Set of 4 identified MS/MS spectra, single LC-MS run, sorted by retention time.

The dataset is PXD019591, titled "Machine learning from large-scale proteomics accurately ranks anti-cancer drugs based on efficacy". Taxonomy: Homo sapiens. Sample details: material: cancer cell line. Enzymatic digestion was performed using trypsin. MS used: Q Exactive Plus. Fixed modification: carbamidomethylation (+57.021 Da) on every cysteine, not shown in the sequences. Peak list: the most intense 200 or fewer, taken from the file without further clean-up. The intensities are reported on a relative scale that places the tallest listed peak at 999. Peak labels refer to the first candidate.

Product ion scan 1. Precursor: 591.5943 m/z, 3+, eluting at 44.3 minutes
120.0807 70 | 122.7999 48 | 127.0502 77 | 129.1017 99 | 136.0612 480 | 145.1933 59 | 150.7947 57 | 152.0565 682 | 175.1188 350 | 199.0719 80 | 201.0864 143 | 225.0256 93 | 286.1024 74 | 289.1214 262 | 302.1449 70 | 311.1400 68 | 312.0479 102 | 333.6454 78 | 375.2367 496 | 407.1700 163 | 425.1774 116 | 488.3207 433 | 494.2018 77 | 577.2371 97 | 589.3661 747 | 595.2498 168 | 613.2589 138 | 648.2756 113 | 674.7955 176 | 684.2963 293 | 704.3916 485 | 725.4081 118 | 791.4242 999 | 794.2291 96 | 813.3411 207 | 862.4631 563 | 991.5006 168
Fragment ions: y1 175.12, y3 375.24, y4 488.32, y5 589.37, y6 704.39, y7 791.42, y8 862.46, y9 991.50, b2 225.03, b2-98 127.05, b6-98 425.18, b8-98 613.26, b9-98 684.30, b10-98 813.34, int(AE) 201.09
Candidate sequences:
1. GS[Phospho]PSGGSTAEASDTLSIR, 0.85
2. GSPS[Phospho]GGSTAEASDTLSIR, 0.05
3. GSPSGGS[Phospho]TAEASDTLSIR, 0.05
The doubt is over which residue is modified.
Molecular formula: C67H114N21O33P
Precursor error: -0.8 ppm
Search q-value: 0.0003
Residues the ladder does not order: G1-S2, P3-A9, S16-I17

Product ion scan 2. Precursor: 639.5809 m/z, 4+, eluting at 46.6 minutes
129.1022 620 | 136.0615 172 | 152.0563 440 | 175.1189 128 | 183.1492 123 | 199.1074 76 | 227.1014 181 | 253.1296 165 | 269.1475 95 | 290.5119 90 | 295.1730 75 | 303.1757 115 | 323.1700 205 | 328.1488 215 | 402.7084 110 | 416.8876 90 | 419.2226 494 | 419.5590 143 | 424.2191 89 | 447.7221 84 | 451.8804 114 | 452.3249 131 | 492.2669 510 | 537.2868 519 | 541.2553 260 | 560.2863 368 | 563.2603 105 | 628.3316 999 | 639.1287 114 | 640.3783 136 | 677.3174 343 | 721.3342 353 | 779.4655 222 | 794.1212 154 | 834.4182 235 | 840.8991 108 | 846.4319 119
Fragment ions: y1 175.12, y2 303.18, y4 537.29, y4^2 269.15, y11^2 677.32, y11^3 451.88, b4 452.32, b7 779.47, y6-98 721.33, y7-98 834.42, y11-98^2 628.33, int(TP) 199.11, int(PE) 227.10, int(PPQ) 323.17, int(PET) 328.15, int(TPPQ) 424.22
Candidate sequences:
1. KIPIPETPPQTPPQVLDS[Phospho]PHQR, 0.90
Molecular formula: C111H180N31O36P
Precursor error: +0.0 ppm
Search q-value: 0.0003
Residues the ladder does not order: K1-I4, P5-T7, P8-T11, P12-S18, P19-H20

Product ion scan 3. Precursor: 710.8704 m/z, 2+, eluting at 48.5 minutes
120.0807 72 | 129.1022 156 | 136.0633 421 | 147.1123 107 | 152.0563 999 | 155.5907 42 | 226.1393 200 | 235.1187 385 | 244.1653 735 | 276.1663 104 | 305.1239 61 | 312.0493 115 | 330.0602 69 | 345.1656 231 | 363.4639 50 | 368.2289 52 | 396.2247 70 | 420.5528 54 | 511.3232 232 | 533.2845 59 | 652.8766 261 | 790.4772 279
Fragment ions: y1 147.11, y2 244.17, y5 511.32, b2 235.12, b5 533.28, y1-18 129.10, y8-98 790.48, b3-18 345.17, int(PQGL) 396.22
Candidate sequences:
1. HPQGLPLS[Phospho]PGLPK, 0.90
Molecular formula: C62H102N17O19P
Precursor error: -0.9 ppm
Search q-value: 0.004
Residues the ladder does not order: H1-P2, Q3-L5, P6-S8, P9-L11

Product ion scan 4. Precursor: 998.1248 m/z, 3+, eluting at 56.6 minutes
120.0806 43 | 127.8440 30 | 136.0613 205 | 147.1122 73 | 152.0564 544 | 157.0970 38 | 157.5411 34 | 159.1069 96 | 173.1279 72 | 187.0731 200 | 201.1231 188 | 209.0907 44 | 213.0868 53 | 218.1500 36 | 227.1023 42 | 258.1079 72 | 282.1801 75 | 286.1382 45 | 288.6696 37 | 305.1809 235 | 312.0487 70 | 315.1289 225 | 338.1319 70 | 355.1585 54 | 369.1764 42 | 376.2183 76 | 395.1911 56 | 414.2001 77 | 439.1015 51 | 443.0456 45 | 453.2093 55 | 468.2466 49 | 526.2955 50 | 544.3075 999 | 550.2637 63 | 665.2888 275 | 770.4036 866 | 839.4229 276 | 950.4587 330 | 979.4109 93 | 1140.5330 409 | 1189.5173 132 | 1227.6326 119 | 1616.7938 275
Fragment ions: y1 147.11, y2 218.15, y3 305.18, y4 376.22, y6 544.31, y8 770.40, b2 201.12, y6-18 526.30, y9-98 839.42, y12-98 1227.63, y15-98 1616.79, b3-18 282.18, b5-18 468.25, a2 173.13, int(VG) 157.10, int(PE-18) 209.09, int(PD) 213.09, int(PE) 227.10, int(EQ) 258.11, int(VGE) 286.14, int(GEQ) 315.13, int(EQP) 355.16, int(EPAA) 369.18, int(PEPA) 395.19, int(VGEQ) 414.20, int(DVTH) 453.21, int(PDVTH) 550.26, int(PDVTHD) 665.29, imm(F) 120.08
Candidate sequences:
1. LSVGEQPDVTHDPYEFLQS[Phospho]PEPAASAK, 0.90
Molecular formula: C129H195N32O48P
Precursor error: -0.4 ppm
Residues the ladder does not order: L1-S2, V3-S19, P20-E21, P22-A23